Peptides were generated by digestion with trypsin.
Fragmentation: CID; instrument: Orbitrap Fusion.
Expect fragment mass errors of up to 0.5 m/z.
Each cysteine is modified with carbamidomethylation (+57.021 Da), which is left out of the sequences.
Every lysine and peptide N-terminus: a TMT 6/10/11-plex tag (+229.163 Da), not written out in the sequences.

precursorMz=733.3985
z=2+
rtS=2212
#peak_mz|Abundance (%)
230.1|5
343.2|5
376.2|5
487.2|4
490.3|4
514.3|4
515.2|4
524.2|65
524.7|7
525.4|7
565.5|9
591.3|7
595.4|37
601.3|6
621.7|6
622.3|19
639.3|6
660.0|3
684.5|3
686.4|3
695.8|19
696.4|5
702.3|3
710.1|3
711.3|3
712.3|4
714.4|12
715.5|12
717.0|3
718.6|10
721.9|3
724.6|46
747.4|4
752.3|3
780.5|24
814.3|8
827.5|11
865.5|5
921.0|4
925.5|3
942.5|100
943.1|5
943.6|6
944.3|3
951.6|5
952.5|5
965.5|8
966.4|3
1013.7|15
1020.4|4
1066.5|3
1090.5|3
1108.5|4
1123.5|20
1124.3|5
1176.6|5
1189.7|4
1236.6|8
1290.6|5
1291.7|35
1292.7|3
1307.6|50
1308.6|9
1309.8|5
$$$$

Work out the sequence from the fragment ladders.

The uncharged mass of the precursor at m/z 733.3985 (2+) is 1464.782 Da.

Here is the y series, read from the C-terminus and starting from water plus a proton (19.018):
y 524.2: +505.2 = a gap (residues unknown)
y 639.3: +115.1 = D
y 752.3: +113.0 = L/I
y 865.5: +113.2 = L/I
y 952.5: +87.0 = S
y 1066.5: +114.0 = N
y 1123.5: +57.0 = G
From the last y ion to the whole peptide (MH+): 342.3 = L/I with the terminal +229.16

b series, N-terminal end first, starting from the mass of a proton (1.007):
b1 343.2: +342.2 = L/I with the terminal +229.16
b3 514.3: +171.1 = a gap that could be G + N
b4 601.3: +87.0 = S
b5 714.4: +113.1 = L/I
b6 827.5: +113.1 = L/I
b7 942.5: +115.0 = D
b8 1013.7: +71.2 = A
b9 1176.6: +162.9 = Y
b10 1291.7: +115.1 = D
Delta (MH+ - H2O - last b): 156.1 = R

The peptide that matches is IGNSILDAYDR, with a calculated mass of 1464.778 Da. The ladders do not distinguish L from I.

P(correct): 0.99
Annotated peaks: b1 343.2 | b3 514.3 | y4 524.2 | b4 601.3 | y5-NH3 622.3 | y5 639.3 | a5 686.4 | b5-H2O 696.4 | b5 714.4 | prec-H2O(2+) 724.6 | y6 752.3 | b6 827.5 | y7 865.5 | b7-NH3 925.5 | b7 942.5 | y8 952.5 | b8 1013.7 | y9 1066.5 | y10 1123.5 | b9 1176.6 | b10 1291.7 | b10+i 1292.7